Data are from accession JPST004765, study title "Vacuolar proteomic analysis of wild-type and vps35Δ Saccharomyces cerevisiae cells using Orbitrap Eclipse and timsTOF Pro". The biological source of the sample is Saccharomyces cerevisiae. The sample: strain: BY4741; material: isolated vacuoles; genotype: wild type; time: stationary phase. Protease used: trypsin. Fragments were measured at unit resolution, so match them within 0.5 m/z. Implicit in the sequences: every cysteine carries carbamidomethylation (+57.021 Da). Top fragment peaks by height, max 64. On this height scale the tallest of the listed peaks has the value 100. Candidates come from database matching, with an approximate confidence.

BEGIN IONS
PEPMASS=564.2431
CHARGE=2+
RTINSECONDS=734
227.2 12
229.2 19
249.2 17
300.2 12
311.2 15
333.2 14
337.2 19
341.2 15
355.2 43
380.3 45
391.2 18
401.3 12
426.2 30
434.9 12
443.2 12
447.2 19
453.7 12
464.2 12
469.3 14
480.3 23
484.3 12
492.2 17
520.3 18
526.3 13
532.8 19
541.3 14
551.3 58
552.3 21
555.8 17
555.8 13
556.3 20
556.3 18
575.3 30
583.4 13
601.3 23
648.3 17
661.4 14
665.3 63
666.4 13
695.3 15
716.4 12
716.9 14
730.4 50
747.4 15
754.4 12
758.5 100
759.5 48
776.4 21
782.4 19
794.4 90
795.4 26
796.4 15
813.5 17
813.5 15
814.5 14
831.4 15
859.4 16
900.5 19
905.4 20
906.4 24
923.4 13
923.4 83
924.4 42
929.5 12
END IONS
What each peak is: 794.4 y7 | 923.4 b7 | 924.4 b7 isotope | 906.4 b7-NH3 | 480.3 y4 | 776.4 y7-H2O | 905.4 b7-H2O | 648.3 b5 or y6-H2O | 333.2 y3 | 666.4 y6
Candidate sequences:
1) WM(ox)QADFKEG | 0.99
Mods: oxidation on M2
Precursor error: -3.3 ppm
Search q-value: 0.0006
Protein match: Chromatin modification-related protein EAF1 (EAF1, Q06337)
Organism: Saccharomyces cerevisiae
Observed mass: 1126.472 Da
Peptide ends: one end was not made by the enzyme